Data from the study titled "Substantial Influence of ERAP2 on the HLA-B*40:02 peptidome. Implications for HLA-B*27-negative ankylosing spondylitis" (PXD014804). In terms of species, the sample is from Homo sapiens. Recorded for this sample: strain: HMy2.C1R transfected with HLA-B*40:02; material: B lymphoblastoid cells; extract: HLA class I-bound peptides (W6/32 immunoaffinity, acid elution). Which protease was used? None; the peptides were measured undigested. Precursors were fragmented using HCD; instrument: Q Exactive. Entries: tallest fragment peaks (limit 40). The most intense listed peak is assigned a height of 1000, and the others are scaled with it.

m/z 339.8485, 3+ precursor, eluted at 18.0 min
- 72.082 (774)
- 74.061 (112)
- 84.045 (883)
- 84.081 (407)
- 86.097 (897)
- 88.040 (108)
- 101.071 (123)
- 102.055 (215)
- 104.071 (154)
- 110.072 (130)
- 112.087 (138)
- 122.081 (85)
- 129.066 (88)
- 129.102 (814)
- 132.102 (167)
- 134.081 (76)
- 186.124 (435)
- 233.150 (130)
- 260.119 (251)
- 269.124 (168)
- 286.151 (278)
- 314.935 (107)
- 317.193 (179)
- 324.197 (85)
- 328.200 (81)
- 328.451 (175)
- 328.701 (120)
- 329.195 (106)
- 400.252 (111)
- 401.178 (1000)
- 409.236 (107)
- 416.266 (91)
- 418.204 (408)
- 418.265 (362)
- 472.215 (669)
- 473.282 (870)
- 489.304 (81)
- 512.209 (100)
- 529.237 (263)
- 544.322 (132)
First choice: REDQAGKTL
Confidence in the match: confident
Alternatives: nothing close
Mods: none
Formula: C41H72N14O16
Mass error: -1.4 ppm
Matched intensity: 48%
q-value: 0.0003
Source protein: Protein NLRC5 (NLRC5, Q86WI3)
Observed mass: 1016.524 Da
Annotation: b3 (401.18), imm L/I (86.10), imm E-H2O (84.05), imm K-NH3 (84.08), y4 (418.27), b2 (286.15), b4 (529.24), imm E (102.06), b2-NH3 (269.12), y1 (132.10), imm R-NH3 (112.09), y2 (233.15), imm Q (101.07), imm T (74.06), y4-H2O (400.25), imm D (88.04), b4-NH3 (512.21), y5 (489.30)